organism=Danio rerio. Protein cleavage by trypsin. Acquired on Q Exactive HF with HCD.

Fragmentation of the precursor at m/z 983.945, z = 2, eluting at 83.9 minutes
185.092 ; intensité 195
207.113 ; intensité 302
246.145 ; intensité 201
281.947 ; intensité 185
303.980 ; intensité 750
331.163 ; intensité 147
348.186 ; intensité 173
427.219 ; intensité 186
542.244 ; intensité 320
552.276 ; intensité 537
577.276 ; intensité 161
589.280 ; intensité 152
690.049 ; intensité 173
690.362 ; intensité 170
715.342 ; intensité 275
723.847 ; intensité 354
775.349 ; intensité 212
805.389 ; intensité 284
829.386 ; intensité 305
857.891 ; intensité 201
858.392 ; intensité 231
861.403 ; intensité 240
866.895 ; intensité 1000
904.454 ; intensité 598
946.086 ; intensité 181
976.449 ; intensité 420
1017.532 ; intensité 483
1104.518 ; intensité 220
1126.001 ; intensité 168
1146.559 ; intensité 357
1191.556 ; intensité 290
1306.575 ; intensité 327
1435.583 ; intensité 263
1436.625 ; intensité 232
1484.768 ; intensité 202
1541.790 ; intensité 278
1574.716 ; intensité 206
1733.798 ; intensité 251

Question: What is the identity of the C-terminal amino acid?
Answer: K (lysine).

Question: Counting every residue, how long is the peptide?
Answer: Its length is 17 residues.

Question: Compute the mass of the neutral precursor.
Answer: Taking the proton mass 1.00728 off the m/z and then multiplying by 2 gives 1965.875 Da.

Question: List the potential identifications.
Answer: SFPSLEDSQFNYGFNSK
Confidence in the match: 99%

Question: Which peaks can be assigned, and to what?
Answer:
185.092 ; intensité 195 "unassigned"
207.113 ; intensité 302 "a2"
246.145 ; intensité 201 "unassigned"
281.947 ; intensité 185 "unassigned"
303.980 ; intensité 750 "unassigned"
331.163 ; intensité 147 "y3-17"
348.186 ; intensité 173 "y3"
427.219 ; intensité 186 "internal PSLE"
542.244 ; intensité 320 "internal PSLED"
552.276 ; intensité 537 "y5"
577.276 ; intensité 161 "unassigned"
589.280 ; intensité 152 "unassigned"
690.049 ; intensité 173 "unassigned"
690.362 ; intensité 170 "unassigned"
715.342 ; intensité 275 "y6"
723.847 ; intensité 354 "unassigned"
775.349 ; intensité 212 "unassigned"
805.389 ; intensité 284 "unassigned"
829.386 ; intensité 305 "y7"
857.891 ; intensité 201 "y15-18^2"
858.392 ; intensité 231 "y15-17^2"
861.403 ; intensité 240 "unassigned"
866.895 ; intensité 1000 "y15^2"
904.454 ; intensité 598 "unassigned"
946.086 ; intensité 181 "unassigned"
976.449 ; intensité 420 "y8"
1017.532 ; intensité 483 "unassigned"
1104.518 ; intensité 220 "y9"
1126.001 ; intensité 168 "unassigned"
1146.559 ; intensité 357 "unassigned"
1191.556 ; intensité 290 "y10"
1306.575 ; intensité 327 "y11"
1435.583 ; intensité 263 "unassigned"
1436.625 ; intensité 232 "unassigned"
1484.768 ; intensité 202 "unassigned"
1541.790 ; intensité 278 "unassigned"
1574.716 ; intensité 206 "unassigned"
1733.798 ; intensité 251 "unassigned"

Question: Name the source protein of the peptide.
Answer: Epoxide hydrolase (ephx1, Q7ZVB4), residues 72 to 88.

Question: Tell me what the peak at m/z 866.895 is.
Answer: At m/z 866.895 the ion is y15^2, which denotes the last 15 residues (PSLEDSQFNYGFNSK), charge 2+.

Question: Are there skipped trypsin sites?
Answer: Count: 0.